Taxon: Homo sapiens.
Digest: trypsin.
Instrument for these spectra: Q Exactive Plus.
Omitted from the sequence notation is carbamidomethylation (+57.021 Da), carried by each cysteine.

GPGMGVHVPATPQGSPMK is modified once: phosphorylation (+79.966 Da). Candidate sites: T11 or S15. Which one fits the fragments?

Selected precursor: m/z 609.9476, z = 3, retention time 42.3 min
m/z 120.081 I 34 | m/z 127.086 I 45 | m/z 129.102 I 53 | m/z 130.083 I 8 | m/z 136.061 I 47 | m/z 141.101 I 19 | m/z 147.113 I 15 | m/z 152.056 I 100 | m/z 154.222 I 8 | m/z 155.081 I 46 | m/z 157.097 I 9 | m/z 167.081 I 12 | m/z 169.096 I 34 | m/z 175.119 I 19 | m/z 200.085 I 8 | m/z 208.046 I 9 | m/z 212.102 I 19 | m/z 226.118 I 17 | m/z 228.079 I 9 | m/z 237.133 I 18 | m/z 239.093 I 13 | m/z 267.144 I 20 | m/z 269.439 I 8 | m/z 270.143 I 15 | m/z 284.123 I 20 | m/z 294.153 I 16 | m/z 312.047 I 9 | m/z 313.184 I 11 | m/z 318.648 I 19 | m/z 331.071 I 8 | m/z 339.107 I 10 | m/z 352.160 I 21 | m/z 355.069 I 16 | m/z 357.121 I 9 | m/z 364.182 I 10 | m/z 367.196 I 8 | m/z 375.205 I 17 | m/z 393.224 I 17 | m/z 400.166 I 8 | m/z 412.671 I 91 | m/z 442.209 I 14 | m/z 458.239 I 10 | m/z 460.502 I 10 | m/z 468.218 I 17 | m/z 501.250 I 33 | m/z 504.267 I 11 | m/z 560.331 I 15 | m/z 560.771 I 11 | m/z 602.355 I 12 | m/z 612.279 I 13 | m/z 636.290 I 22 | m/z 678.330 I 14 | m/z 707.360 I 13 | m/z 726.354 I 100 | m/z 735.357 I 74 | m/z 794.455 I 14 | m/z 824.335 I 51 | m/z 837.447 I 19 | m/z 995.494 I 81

With the modification at S15, the peptide reads GPGMGVHVPATPQGS(ph)PMK. y7++ at 412.671 and y7+ at 824.335 can be explained by S15 but not by T11.

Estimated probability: 99%
Fragment assignments:
- 127.086: a2+
- 129.102: y1-H2O+
- 141.101: internal-PA-CO
- 147.113: y1+
- 155.081: b2+
- 157.097: internal-GV
- 169.096: internal-PA
- 212.102: b3+
- 226.118: internal-PQ
- 237.133: internal-VH
- 270.143: internal-PAT
- 294.153: internal-GVH
- 318.648: b7++
- 367.196: internal-PATP
- 375.205: y3+
- 393.224: internal-GVHV
- 400.166: b5+
- 412.671: y7++
- 442.209: internal-PGMGV
- 501.250: y5-H3PO4+
- 636.290: b7+
- 678.330: b15-H3PO4++
- 707.360: a8+
- 726.354: y7-H3PO4+
- 735.357: b8+
- 824.335: y7+
- 995.494: y10-H3PO4+